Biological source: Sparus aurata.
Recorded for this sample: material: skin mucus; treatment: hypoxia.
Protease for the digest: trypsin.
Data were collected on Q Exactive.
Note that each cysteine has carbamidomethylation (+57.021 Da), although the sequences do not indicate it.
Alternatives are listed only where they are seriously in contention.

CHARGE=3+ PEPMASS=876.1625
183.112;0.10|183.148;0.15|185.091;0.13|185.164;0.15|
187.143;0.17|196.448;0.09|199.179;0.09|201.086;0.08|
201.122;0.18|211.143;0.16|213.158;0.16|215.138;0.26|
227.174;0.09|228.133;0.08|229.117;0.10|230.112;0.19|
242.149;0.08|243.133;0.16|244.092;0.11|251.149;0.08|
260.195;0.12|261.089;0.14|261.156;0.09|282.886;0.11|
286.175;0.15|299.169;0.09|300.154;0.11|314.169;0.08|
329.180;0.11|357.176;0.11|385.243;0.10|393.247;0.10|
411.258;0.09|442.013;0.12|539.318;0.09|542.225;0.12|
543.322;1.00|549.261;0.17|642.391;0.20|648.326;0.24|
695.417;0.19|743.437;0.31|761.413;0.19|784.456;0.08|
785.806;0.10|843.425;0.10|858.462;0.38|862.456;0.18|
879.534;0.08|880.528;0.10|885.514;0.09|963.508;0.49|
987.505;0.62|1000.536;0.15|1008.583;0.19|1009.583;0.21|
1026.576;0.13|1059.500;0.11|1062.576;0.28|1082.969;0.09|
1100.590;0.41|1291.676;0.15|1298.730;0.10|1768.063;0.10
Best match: TLAVER(+0.98)LLEPLVTQVTTLVNSSNK (prob. 0.90)
Precursor mass error: +2.6 ppm
Backbone bonds with an ion: 13 of 23
Ion assignments:
963.508,y9
1062.576,y10
215.138,b2
648.326,y6
761.413,y7
862.456,y8
187.143,a2
549.261,y5
286.175,b3
1291.676,y12
1026.576,b9
300.154,int(AVE)
329.180,int(VTQ)
385.243,b4
261.156,y2
411.258,int(PLVT)
539.318,int(PLVTQ)
879.534,b8-H2O
784.456,b7